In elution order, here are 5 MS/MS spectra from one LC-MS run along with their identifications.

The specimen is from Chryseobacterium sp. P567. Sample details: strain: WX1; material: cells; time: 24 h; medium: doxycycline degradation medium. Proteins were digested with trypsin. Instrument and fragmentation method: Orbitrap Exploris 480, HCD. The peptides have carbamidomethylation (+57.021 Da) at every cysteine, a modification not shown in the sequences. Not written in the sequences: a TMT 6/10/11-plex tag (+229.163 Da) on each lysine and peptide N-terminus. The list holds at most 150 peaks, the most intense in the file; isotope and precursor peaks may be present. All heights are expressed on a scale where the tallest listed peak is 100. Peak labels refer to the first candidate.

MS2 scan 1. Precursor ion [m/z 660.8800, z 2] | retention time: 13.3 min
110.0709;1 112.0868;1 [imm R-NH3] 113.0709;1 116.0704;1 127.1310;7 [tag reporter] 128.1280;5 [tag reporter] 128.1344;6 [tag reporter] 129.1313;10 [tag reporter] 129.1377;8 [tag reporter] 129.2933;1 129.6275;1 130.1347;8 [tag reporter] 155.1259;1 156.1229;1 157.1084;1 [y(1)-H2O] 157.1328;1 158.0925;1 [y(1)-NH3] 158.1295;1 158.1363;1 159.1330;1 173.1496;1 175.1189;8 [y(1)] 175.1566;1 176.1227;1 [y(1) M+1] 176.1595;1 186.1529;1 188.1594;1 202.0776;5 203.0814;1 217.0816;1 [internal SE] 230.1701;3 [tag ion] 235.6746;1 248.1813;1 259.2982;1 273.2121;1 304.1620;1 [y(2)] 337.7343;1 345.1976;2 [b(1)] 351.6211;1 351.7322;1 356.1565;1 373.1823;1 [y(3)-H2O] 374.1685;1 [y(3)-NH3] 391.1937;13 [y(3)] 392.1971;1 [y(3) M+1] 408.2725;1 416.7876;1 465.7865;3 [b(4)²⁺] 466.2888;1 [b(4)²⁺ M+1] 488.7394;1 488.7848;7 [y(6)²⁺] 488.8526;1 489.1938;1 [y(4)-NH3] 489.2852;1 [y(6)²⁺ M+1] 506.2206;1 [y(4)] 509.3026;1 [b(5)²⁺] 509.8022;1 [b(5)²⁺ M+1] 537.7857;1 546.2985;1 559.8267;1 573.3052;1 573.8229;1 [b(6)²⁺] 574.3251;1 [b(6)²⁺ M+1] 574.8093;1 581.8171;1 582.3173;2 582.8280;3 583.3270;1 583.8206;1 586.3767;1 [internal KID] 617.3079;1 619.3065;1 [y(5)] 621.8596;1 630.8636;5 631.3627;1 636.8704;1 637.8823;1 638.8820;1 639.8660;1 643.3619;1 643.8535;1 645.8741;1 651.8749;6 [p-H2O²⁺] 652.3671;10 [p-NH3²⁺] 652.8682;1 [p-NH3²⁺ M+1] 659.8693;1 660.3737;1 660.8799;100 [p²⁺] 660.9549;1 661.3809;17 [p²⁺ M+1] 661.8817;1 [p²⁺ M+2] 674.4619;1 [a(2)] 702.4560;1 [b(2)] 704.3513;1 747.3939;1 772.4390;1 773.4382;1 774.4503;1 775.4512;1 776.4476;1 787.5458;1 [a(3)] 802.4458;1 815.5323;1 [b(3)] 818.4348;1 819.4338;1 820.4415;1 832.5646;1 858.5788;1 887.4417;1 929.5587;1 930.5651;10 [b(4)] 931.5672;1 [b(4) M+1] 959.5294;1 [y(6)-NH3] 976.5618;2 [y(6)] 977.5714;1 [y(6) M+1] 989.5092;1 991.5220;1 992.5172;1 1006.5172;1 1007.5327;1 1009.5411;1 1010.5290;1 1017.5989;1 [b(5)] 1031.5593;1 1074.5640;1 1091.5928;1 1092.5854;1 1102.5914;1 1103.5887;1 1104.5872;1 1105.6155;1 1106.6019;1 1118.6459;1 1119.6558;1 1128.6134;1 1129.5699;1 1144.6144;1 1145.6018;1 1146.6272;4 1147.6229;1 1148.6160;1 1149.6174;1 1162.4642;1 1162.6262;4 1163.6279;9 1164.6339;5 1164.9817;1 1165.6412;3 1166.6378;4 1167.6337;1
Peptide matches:
  DKIDSER (fairly high, 95%)
Modifications: only the fixed ones; Elemental formula: C50[13C]8H99N13[15N]2O19; Calculated mass: 1319.7451 Da; Precursor mass error: +0.3 ppm; Protein: Cytidylate kinase (cmk, A0AAD0YT19); Observed mass: 1319.745 Da

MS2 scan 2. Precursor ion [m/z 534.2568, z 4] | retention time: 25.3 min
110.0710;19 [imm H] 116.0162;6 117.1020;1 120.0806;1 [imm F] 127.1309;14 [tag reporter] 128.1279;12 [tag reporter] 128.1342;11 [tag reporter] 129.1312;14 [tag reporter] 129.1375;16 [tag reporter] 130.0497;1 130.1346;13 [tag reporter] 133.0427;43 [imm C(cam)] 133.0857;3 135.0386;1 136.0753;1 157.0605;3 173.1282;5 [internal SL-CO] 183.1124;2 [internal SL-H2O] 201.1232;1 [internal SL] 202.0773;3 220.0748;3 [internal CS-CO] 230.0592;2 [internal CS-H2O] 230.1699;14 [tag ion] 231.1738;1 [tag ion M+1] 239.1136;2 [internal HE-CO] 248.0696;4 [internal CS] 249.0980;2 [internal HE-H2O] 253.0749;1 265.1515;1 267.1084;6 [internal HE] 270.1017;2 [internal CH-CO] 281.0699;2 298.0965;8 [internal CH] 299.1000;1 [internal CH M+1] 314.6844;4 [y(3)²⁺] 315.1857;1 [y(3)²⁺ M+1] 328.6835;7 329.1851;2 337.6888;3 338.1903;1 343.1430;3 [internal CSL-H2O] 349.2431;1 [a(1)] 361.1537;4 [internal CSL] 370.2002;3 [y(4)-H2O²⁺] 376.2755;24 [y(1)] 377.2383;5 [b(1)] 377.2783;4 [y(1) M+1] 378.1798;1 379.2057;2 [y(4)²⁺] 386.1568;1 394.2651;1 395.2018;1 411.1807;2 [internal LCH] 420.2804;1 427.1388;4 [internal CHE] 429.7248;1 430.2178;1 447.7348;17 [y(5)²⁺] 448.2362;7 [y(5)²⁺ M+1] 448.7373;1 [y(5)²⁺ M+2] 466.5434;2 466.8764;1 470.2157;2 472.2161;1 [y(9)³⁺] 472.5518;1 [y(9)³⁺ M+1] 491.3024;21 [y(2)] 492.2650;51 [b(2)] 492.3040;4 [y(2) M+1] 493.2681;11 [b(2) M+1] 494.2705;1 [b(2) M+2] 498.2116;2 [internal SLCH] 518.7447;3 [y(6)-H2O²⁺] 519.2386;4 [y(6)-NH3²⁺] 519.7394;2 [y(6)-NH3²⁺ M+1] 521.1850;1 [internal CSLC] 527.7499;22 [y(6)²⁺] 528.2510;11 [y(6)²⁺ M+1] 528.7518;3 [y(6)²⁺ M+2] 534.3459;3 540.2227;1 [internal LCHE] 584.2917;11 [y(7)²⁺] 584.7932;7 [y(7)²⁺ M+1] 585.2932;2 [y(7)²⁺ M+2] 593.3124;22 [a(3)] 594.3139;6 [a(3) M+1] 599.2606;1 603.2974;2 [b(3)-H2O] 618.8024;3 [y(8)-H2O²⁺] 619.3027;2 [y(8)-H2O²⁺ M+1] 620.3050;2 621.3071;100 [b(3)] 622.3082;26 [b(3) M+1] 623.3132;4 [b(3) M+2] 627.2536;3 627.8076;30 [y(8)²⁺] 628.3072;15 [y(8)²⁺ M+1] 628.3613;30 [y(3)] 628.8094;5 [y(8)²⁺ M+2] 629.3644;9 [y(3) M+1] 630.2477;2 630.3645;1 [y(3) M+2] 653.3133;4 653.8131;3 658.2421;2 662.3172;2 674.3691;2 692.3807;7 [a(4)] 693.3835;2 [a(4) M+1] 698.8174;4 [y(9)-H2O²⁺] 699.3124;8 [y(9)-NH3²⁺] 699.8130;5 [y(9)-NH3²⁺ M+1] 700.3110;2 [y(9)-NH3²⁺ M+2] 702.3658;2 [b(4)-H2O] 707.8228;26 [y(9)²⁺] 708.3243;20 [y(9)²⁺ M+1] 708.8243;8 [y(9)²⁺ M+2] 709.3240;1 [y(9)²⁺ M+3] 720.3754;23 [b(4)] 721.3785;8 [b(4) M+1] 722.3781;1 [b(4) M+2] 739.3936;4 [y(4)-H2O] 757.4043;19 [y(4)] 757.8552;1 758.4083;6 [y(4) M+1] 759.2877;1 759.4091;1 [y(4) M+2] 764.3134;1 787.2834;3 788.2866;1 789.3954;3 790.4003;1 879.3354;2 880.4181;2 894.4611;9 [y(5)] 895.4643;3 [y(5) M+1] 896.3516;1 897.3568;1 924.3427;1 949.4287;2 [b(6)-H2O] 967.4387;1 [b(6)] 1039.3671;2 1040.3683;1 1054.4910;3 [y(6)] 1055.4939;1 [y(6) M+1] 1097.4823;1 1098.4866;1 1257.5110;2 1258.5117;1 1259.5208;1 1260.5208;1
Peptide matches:
  FDEVCSLCHEHDK (high, 99%)
Modifications: only the fixed ones; Elemental formula: C85[13C]8H142N22[15N]2O29S2; Calculated mass: 2133.0025 Da; Precursor mass error: -2.1 ppm; Observed mass: 2132.998 Da

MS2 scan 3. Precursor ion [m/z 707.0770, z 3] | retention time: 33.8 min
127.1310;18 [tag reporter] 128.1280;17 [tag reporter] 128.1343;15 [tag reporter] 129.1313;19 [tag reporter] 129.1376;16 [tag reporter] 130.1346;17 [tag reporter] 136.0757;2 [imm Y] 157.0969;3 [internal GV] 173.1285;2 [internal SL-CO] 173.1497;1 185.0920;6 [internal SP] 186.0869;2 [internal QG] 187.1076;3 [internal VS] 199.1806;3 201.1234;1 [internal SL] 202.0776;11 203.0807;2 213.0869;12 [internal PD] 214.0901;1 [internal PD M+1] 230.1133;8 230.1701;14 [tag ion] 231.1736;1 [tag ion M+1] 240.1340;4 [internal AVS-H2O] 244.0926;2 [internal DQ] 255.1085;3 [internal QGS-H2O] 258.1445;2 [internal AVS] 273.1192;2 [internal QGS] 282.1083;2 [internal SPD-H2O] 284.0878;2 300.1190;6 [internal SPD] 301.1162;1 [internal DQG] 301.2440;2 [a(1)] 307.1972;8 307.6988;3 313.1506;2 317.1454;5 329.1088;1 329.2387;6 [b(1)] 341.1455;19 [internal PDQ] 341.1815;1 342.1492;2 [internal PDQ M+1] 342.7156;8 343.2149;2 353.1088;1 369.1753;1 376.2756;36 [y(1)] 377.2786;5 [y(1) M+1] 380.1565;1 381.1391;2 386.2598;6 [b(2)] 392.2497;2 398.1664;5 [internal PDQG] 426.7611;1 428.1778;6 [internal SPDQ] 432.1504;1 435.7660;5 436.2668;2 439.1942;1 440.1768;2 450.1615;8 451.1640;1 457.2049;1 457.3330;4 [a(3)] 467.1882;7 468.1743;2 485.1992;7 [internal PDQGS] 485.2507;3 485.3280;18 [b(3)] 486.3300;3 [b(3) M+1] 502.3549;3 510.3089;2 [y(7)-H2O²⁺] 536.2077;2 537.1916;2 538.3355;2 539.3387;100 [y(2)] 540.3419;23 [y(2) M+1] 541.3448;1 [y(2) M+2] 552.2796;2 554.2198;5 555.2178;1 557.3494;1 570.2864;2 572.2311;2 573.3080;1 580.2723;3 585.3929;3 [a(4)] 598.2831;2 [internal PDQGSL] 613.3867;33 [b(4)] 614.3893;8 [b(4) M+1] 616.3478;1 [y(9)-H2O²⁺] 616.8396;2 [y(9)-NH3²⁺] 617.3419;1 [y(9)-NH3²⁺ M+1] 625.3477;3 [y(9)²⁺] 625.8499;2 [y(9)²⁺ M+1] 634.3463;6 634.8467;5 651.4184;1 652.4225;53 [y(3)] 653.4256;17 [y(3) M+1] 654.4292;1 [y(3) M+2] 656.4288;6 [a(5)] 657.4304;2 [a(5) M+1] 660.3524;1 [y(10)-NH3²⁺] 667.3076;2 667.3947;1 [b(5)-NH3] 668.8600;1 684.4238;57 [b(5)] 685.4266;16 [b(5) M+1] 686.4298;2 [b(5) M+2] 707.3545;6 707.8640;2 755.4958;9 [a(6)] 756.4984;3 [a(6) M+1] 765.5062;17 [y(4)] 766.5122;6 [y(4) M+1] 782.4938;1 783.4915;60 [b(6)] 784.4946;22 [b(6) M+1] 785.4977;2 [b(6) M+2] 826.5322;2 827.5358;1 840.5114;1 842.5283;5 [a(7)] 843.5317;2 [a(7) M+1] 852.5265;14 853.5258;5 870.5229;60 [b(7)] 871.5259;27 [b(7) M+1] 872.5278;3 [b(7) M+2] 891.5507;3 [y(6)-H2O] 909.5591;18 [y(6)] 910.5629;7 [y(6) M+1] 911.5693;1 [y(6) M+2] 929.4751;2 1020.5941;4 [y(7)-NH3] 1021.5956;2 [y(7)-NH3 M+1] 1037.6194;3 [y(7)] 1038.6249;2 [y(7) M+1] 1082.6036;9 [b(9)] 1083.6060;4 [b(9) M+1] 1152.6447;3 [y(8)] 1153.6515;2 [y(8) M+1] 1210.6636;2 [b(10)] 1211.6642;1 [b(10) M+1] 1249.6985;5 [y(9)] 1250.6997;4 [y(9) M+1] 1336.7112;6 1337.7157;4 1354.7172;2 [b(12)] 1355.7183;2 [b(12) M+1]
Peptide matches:
  VGVQAVSPDQGSLIYK (high, 99%)
Modifications: only the fixed ones; Elemental formula: C90[13C]8H161N21[15N]2O28; Calculated mass: 2118.2090 Da; Precursor mass error: +0.1 ppm; Protein: S9 family peptidase (EU348_10170, A0A411DME2); Observed mass: 2118.209 Da

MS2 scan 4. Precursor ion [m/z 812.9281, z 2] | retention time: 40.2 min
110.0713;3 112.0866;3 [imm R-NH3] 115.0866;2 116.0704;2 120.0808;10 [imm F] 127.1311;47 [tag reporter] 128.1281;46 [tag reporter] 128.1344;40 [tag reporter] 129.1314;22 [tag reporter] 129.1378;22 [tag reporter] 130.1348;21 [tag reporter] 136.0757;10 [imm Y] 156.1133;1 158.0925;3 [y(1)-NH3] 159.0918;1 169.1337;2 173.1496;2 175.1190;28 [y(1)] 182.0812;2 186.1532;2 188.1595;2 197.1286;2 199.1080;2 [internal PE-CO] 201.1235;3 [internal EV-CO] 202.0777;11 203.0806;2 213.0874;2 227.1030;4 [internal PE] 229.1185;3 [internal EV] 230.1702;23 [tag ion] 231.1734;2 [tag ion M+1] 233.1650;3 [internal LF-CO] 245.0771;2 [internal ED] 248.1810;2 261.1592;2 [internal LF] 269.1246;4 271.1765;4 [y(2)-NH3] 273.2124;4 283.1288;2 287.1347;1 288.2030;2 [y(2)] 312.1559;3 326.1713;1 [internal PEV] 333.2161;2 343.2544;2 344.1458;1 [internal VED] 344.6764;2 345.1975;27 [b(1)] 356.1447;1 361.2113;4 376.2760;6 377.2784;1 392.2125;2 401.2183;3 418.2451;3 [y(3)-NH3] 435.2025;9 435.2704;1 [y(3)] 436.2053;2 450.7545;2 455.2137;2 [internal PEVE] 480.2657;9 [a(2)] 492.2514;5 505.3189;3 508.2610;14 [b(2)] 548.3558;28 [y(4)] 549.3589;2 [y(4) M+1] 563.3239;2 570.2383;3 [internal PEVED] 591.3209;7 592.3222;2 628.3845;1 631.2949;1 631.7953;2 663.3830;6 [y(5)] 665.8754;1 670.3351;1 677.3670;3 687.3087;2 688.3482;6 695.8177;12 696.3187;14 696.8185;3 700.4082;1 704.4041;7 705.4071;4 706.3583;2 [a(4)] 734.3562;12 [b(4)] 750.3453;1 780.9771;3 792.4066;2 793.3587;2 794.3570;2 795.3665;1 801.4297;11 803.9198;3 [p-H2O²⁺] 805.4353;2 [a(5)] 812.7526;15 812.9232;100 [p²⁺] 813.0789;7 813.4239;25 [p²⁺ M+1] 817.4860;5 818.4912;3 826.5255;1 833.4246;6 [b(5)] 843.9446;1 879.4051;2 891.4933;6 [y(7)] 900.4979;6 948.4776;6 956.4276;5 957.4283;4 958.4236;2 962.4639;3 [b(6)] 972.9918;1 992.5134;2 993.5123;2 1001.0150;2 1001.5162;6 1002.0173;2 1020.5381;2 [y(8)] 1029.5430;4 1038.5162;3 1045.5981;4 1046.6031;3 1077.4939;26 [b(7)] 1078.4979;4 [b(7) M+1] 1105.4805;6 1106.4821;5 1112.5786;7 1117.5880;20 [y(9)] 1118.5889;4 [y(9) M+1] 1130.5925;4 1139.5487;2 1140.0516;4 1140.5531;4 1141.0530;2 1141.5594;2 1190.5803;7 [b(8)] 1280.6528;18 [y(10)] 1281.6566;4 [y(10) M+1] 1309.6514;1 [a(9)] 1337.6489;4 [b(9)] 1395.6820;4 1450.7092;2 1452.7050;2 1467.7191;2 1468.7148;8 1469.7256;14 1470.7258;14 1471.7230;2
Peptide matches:
  DYPEVEDLFIR (high, 99%)
Modifications: only the fixed ones; Elemental formula: C72[13C]4H114N15[15N]O23; Calculated mass: 1623.8347 Da; Precursor mass error: +4.3 ppm; Protein: GNAT family N-acetyltransferase (EU348_10545, A0A411DMJ9); Observed mass: 1623.842 Da

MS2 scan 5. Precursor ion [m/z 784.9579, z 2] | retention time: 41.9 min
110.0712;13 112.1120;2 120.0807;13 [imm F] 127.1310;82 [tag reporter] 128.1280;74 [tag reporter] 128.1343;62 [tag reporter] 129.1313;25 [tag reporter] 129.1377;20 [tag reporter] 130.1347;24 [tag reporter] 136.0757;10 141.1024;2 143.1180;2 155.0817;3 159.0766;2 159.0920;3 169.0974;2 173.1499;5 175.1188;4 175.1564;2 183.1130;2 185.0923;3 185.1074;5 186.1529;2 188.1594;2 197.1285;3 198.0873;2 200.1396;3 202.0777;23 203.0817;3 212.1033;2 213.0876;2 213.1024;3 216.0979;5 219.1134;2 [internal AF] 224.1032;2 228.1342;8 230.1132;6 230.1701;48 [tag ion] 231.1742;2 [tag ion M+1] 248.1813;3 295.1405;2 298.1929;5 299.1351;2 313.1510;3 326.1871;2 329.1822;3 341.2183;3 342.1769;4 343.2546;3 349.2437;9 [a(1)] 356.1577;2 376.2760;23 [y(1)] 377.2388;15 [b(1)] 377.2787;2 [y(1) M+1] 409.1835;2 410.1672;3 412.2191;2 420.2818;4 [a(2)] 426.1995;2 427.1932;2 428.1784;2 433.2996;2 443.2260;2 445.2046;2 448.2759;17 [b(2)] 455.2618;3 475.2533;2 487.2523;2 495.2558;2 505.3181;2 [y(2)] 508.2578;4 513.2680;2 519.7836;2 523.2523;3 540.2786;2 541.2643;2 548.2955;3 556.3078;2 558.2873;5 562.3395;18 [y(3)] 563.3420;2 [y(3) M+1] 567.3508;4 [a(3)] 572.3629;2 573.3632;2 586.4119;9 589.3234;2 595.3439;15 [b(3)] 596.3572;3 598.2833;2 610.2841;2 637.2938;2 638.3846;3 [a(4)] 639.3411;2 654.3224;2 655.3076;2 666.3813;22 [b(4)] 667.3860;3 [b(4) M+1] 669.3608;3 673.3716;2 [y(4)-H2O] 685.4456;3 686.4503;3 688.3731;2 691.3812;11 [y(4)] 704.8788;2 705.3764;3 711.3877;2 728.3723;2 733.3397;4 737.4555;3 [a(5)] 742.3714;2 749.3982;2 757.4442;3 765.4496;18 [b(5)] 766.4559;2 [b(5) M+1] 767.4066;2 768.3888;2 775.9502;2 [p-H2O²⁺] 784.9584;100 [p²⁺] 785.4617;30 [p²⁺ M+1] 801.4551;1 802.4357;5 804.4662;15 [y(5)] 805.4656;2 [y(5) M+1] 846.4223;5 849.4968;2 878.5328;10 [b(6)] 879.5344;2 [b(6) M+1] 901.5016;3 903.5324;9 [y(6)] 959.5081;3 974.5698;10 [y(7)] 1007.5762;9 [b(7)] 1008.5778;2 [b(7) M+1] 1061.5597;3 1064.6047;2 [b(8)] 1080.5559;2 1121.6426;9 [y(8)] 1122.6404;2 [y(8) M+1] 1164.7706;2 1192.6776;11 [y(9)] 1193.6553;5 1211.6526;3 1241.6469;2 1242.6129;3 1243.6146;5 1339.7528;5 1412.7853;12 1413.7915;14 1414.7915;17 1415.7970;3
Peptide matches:
  FAFAVLEGEK (high, 99%)
Modifications: only the fixed ones; Elemental formula: C69[13C]8H119N13[15N]2O19; Calculated mass: 1567.9016 Da; Precursor mass error: -0.2 ppm; Protein: Hemin-degrading factor (EU348_08910, A0A411DLP5); Observed mass: 1567.901 Da